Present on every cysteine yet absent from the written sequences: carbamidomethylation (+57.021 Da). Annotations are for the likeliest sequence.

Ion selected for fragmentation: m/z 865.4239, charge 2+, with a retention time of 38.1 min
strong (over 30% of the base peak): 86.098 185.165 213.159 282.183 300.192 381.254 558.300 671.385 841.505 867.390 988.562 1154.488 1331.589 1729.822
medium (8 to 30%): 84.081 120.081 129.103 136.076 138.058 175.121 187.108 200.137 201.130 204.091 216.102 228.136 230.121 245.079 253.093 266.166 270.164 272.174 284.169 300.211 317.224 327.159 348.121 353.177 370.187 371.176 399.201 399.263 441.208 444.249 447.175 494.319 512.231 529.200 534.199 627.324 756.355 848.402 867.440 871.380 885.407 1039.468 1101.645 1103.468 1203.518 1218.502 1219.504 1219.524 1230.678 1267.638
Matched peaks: 284.169 -> y2, 399.201 -> y3, 627.324 -> y5, 756.355 -> y6, 885.407 -> y7, 1103.468 -> y9, 1218.502 -> y10, 213.159 -> b2, 300.192 -> b3, 399.263 -> b4, 129.103 -> y1-H2O, 266.166 -> y2-H2O, 867.390 -> y7-H2O, 1039.468 -> y9-CH4SO, 1154.488 -> y10-CH4SO, 282.183 -> b3-H2O, 381.254 -> b4-H2O, 1267.638 -> b12-CH4SO, 185.165 -> a2, 1729.822 -> precursor, 187.108 -> int. SV, 253.093 -> int. DH, 348.121 -> int. AM[Oxidation]E, 84.081 -> immonium K-NH3, 86.098 -> immonium L/I, 1219.504 -> y10 13C, 1219.524 -> y10 13C
Match: VISVIDAM[Oxidation]EEEVDHK - 0.99
Mods: oxidation on M8
Precursor error: +5.3 ppm
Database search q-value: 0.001
Neutral mass: 1728.833 Da
Order not shown by the fragments: V1-I2, A7-M8, E11-V12, H14-K15

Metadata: The sample comes from Schistosoma haematobium. Conditions of this sample: run type: fraction series; strain: Egyptian strain; extract: OFFGEL fraction, trypsin digest; fraction: 6. Proteolytic enzyme: trypsin. For these measurements the instrument was TripleTOF 5600.